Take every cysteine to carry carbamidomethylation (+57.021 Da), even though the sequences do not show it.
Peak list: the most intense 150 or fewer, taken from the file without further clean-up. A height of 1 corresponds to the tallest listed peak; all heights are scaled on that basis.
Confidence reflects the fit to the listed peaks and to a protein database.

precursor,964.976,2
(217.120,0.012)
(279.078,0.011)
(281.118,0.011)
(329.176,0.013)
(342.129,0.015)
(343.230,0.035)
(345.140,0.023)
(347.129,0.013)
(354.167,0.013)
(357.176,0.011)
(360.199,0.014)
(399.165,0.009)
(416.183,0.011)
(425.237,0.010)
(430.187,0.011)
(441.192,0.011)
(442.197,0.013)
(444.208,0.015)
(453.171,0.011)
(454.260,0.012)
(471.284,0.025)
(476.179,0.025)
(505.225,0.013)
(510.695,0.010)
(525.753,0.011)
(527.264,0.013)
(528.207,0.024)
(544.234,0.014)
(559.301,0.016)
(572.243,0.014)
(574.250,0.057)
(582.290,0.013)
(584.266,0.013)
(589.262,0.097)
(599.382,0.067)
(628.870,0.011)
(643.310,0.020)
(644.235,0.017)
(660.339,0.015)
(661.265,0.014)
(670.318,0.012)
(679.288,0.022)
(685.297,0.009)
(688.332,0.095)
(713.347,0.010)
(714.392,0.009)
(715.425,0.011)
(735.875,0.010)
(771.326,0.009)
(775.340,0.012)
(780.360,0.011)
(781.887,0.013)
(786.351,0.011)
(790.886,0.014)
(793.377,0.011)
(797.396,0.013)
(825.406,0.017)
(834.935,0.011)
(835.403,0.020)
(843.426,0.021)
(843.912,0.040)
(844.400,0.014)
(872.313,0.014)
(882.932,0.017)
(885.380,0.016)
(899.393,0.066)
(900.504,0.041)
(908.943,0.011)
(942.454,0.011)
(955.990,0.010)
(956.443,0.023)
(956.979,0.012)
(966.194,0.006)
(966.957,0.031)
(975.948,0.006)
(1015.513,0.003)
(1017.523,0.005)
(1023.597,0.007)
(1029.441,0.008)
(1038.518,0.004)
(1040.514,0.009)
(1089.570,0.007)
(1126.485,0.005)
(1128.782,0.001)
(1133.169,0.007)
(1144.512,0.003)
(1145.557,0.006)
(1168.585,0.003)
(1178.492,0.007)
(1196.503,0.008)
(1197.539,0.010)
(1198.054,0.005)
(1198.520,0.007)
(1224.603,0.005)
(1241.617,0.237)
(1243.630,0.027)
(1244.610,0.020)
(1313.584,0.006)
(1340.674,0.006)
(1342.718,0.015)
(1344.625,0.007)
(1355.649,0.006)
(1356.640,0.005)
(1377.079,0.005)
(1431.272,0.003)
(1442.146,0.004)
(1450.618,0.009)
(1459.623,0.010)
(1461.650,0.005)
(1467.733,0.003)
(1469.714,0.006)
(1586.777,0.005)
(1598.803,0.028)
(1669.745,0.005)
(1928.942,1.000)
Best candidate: LMSQEVPEDWDKQPVK
Confidence: 85%
Lower-ranked matches: none of these (prob. 15%)
Modified residues: none
Elemental formula: C85H133N21O28S
Matched intensity: 64%
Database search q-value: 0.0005
Explained peaks: [(342.129, "int(PED)"), (343.230, "y3"), (345.140, "int(SQE)"), (357.176, "int(QEV)"), (441.192, "int(VPED)"), (444.208, "int(SQEV)"), (454.260, "y4-NH3"), (471.284, "y4"), (476.179, "int(MSQE)"), (528.207, "int(PEDW)"), (572.243, "b5-NH3"), (589.262, "b5"), (599.382, "y5"), (660.339, "a6"), (670.318, "b6-H2O"), (688.332, "b6"), (771.326, "int(PEDWDK)"), (790.886, "y13-NH3²⁺"), (882.932, "b15-H2O²⁺"), (900.504, "y7"), (956.443, "prec-NH3²⁺"), (1015.513, "y8"), (1029.441, "b9"), (1197.539, "b10-H2O"), (1198.520, "b10-NH3"), (1224.603, "y10-NH3"), (1241.617, "y10"), (1340.674, "y11"), (1469.714, "y12"), (1928.942, "prec")]

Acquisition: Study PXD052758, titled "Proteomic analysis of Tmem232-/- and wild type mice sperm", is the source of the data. The sample was taken from Mus musculus. Conditions of this sample: material: sperm from caudal epididymis; time: 8 weeks old; multiplexed genotypes: Tmem232 knockout and wild type. Proteins were digested with trypsin. Acquisition instrument: timsTOF Pro. Where isotope peaks gave a fragment's charge, it was converted to its singly charged m/z.